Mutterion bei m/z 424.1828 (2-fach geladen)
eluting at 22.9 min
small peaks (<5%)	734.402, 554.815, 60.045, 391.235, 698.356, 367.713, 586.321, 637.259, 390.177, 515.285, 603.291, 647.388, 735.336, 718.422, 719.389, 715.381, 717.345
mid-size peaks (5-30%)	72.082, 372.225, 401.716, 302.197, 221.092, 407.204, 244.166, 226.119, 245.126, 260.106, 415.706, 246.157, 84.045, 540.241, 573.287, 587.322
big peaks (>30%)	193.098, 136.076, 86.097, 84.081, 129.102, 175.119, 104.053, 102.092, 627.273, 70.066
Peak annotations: 175.119 (y1); 540.241 (y4); 627.273 (y5); 221.092 (b2); 245.126 (y2-NH3); 407.204 (y3-H2O); 193.098 (a2); 60.045 (imm S); 136.076 (imm Y)
Possible peptides:
1) GYSDYSR (confidence 85%)
Molecular formula: C36H50N10O14 | Calculated mass: 846.3508 Da | Precursor mass error: +0.3 ppm | Cleavages seen: 3 of 6 | Order taken from the database: G1-Y2, D4-S6

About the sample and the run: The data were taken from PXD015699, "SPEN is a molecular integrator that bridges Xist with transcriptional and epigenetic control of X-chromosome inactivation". The origin of the sample is Mus musculus. The sample: material: nuclear extract; extract: GFP-trap immunoprecipitate. Digest: trypsin. Mass spectrometer Q Exactive HF-X, fragmentation HCD.